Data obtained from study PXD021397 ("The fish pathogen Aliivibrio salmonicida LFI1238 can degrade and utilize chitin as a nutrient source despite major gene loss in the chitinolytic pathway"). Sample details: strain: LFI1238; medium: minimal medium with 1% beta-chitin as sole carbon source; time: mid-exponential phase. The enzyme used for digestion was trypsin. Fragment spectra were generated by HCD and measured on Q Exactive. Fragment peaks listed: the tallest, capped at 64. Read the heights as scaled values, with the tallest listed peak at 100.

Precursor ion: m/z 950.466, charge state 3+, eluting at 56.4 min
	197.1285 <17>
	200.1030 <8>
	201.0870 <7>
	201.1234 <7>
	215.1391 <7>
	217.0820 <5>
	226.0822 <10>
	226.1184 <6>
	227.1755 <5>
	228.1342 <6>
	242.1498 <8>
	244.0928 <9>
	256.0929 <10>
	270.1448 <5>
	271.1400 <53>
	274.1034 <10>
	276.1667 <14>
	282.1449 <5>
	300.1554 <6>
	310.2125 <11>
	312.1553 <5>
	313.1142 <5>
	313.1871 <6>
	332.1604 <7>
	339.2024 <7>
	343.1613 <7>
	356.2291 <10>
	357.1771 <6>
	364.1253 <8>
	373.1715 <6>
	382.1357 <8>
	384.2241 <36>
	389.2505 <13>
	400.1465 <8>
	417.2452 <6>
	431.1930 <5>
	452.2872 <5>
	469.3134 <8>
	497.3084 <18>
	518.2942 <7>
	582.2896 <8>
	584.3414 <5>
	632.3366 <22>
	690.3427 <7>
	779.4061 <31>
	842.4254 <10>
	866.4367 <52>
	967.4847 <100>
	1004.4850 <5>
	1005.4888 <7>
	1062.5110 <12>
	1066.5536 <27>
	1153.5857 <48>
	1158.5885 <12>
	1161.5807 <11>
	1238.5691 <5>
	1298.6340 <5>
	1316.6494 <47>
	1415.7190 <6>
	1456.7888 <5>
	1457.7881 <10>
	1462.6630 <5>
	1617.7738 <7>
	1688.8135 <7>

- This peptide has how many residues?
  Number of residues: 26.

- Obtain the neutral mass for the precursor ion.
  2848.376 Da = 3 × (m/z − 1.00728).

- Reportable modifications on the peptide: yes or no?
  Negative.

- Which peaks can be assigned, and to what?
  276.1667 y2 +TR | 389.2505 y3 +L | 518.2942 y4 +E | 632.3366 y5 +N | 779.4061 y6 +F | 866.4367 y7 +S | 967.4847 y8 +T | 1066.5536 y9 +V | 1153.5857 y10 +S | 1316.6494 y11 +Y | 1415.7190 y12 +V | 1617.7738 y14 +SD | 1688.8135 y15 +A | 1004.4850 y18++ +YGV | 271.1400 b3 +AAQ | 384.2241 b4 +I | 497.3084 b5 +L | 584.3414 b6 +S | 842.4254 b8 +EE | 1005.4888 b9 +Y | 1062.5110 b10 +G | 1161.5807 b11 +V | 1298.6340 y11-H2O | 356.2291 a4 | 469.3134 a5 | 197.1285 LT-H2O internal | 200.1030 AQ internal | 201.1234 LS internal | 215.1391 LT internal | 217.0820 SE internal | 226.0822 NE-H2O internal | 227.1755 IL internal | 228.1342 GVA internal | 242.1498 QI internal | 244.0928 NE internal | 256.0929 ASD-H2O internal | 274.1034 ASD internal | 313.1871 AQI internal | 357.1771 NEL internal | 373.1715 VASD internal

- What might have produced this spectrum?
  AAQILSEEYGVASDVYSVTSFNELTR
Confidence: firm

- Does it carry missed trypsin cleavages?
  It has none.

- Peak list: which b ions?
  b3, b4, b5, b6, b8, b9, b10 and b11.

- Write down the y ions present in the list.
  y2, y3, y4, y5, y6, y7, y8, y9, y10, y11, y12, y14, y15 and y18.